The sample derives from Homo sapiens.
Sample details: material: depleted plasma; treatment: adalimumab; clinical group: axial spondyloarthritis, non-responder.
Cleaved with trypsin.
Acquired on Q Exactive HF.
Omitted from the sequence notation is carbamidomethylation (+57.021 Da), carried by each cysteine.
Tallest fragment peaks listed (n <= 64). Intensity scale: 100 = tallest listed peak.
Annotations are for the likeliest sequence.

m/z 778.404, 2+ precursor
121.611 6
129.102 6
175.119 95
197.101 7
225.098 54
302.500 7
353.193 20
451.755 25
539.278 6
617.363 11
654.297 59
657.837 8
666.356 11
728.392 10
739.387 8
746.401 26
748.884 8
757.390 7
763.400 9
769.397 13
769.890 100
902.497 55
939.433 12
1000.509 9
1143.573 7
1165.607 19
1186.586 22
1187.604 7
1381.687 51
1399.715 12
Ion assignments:
175.119: y1
617.363: y5
746.401: y6
902.497: y7
451.755: y7++
666.356: y10++
225.098: b2
353.193: b3
539.278: b4
654.297: b5
939.433: b7
1165.607: b9
1381.687: b11
728.392: y6-H2O
1000.509: y8-NH3
1186.586: y9-NH3
657.837: y10-NH3++
197.101: a2
769.397: parent-H2O++
769.890: parent-NH3++
Peptide: SHKWDRELISER (99%)
Modified residues: none; Chemical formula: C67H106N22O21; Share of listed intensity explained: 89%; Bond coverage: 8 of 11; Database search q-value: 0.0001; Protein: Hemopexin (HPX, P02790); Taxon: Homo sapiens